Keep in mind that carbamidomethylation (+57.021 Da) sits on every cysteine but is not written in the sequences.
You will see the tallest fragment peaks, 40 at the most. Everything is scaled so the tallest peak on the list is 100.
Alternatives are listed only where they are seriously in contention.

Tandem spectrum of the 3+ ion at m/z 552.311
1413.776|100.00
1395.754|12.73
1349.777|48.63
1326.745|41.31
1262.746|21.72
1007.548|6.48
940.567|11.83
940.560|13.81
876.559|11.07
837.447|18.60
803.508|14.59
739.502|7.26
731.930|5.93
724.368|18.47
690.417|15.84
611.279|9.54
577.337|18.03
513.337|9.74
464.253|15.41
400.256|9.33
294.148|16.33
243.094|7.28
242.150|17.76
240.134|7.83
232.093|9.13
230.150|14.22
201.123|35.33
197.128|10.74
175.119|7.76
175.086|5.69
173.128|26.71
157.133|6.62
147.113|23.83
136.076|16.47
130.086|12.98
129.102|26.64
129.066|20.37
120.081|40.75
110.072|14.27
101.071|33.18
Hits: {"GALSGSLEHLILGLM[Oxidation]K": "99%"}
Mods: oxidation on M15
Taxon: Danio rerio
Observed mass: 1653.911 Da
Residues whose order the peaks leave open: G1-A2, G5-E8, G13-L14
Interpreted peaks: 101.071: a2 | 110.072: imm H | 129.066: b2 | 129.102: y1-H2O | 130.086: y1-NH3 | 147.113: y1 | 173.128: internal LS-CO | 201.123: internal LS | 230.150: y2-CH4SO | 232.093: internal SGS | 242.150: b3 | 294.148: y2 | 400.256: y4-CH4SO | 464.253: y4 | 513.337: y5-CH4SO | 577.337: y5 | 690.417: y6 | 803.508: y7 | 940.567: y8 | 1262.746: y12-CH4SO | 1326.745: y12 | 1349.777: y13-CH4SO | 1395.754: y13-H2O | 1413.776: y13

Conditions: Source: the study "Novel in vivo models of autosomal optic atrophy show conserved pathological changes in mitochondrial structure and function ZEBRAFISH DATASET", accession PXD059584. This sample is of Danio rerio origin. Proteins were digested with trypsin. Mass spectrometer: Q Exactive. These are deconvoluted peaks, so an ion of higher charge, the precursor included, can appear at its 1+ m/z.